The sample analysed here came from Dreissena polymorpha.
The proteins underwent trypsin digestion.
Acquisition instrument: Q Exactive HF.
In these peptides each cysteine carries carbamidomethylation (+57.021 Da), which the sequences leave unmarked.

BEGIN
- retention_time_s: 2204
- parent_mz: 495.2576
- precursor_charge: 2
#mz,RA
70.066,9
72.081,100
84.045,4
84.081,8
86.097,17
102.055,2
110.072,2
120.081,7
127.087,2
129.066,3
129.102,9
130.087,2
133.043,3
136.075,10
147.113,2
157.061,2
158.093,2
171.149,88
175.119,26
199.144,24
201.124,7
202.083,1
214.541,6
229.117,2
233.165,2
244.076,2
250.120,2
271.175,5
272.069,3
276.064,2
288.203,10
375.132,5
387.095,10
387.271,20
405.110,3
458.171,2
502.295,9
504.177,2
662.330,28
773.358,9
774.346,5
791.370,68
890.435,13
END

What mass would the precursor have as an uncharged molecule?
With 1.00728 as the proton mass, (m/z − 1.00728) × 2 = 988.501 Da.

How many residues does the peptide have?
The peptide has 8 residues.

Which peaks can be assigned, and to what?
72.081 [immonium V], 84.045 [immonium E-H2O], 86.097 [immonium L/I], 102.055 [immonium E], 133.043 [immonium C(cam)], 158.093 [y1-NH3], 171.149 [a2], 175.119 [y1], 199.144 [b2], 201.124 [internal VE-CO], 229.117 [internal VE], 271.175 [y2-NH3], 276.064 [internal CD], 288.203 [y2], 375.132 [internal CDV], 387.095 [internal ECD-H2O], 387.271 [y3], 405.110 [internal ECD], 502.295 [y4], 504.177 [internal VECD], 662.330 [y5], 773.358 [y6-H2O], 774.346 [y6-NH3], 791.370 [y6], 890.435 [y7]

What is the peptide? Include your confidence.
VVECDVLR (confident, 99%)